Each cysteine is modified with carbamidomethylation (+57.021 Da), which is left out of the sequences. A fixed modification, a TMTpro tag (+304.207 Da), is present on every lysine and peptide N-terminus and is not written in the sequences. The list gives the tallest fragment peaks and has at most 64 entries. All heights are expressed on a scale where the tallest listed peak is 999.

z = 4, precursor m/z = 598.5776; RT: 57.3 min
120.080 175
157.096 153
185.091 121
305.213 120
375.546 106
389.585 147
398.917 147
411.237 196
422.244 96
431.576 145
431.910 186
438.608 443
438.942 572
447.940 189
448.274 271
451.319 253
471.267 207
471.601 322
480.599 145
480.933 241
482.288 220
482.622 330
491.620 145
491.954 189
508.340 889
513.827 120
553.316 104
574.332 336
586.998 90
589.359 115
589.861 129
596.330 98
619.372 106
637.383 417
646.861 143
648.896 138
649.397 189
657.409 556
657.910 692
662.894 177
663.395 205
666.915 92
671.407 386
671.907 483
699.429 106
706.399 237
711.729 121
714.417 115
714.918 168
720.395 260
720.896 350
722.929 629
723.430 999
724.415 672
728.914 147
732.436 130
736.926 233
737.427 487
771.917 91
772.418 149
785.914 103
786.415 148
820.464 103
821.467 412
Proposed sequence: LRLS(ph)NRPAFMPSEGK
Match probability: 70%
Alternatives: LRIS(ph)NRPAFMPSEGK 25%
The sequence fits with Ile and with Leu.
Peak identities for the first candidate:
  120.08 imm F
  305.21 cleaved tag
  375.55 b6+++
  411.24 y5++
  431.58 b8+++
  431.91 b8+++ isotope
  451.32 y1
  480.60 b9+++
  480.93 b9+++ isotope
  508.34 y2
  513.83 b6-H3PO4++
  619.37 y3-H2O
  637.38 y3
  646.86 b8++
  671.41 b9-H3PO4++
  671.91 b9-H3PO4++ isotope
  706.40 y4-H2O
  720.40 b9++
  720.90 b9++ isotope
  724.42 y4
  736.93 b10-H3PO4++
  785.91 b10++
  786.42 b10++ isotope
  821.47 y5

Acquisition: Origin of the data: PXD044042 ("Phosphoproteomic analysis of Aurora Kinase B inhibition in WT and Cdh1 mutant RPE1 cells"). Organism: Homo sapiens. Sample conditions: strain: RPE1; material: cells; tmt mix: wild type and Cdh1 mutant, barasertib and untreated. Enzyme used for proteolysis: trypsin. Spectra from Orbitrap Eclipse, fragmentation method HCD.